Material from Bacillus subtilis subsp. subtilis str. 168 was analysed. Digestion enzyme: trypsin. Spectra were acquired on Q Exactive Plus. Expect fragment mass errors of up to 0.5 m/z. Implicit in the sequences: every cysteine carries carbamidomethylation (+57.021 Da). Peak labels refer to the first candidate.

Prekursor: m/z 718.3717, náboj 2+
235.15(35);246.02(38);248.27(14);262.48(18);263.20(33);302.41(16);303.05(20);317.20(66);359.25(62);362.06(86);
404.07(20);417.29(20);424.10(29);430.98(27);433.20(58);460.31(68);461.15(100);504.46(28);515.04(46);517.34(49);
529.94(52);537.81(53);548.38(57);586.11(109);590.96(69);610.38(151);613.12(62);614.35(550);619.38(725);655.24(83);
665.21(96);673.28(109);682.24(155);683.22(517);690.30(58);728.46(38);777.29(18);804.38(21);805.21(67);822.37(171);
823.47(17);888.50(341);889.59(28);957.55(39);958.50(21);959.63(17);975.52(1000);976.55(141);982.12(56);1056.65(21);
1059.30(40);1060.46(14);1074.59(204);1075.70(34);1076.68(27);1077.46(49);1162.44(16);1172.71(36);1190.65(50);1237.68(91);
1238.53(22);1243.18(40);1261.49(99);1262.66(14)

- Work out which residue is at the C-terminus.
  R, that is, arginine.

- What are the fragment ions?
    975.52 y9
  619.38 y11^2
  614.35 y6
  888.50 y8
  1074.59 y10
  822.37 b7
  610.38 y11-18^2
  461.15 b4
  1261.49 b12
  1237.68 y11
  362.06 b3
  460.31 y4
  359.25 y3
  690.30 b6-18
  433.20 a4
  548.38 b5
  537.81 y10^2
  1190.65 b11
  517.34 y5
  1077.46 b10
  957.55 y9-18
  728.46 y7
  246.02 y2
  1172.71 b11-18
  1075.70 y10 iso1
  889.59 y8 iso1
  1238.53 y11 iso1
  804.38 b7-18
  1056.65 y10-18
  823.47 b7 iso1
  1262.66 b12 iso1

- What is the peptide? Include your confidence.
  VVYVSCNPGTLAR [99%]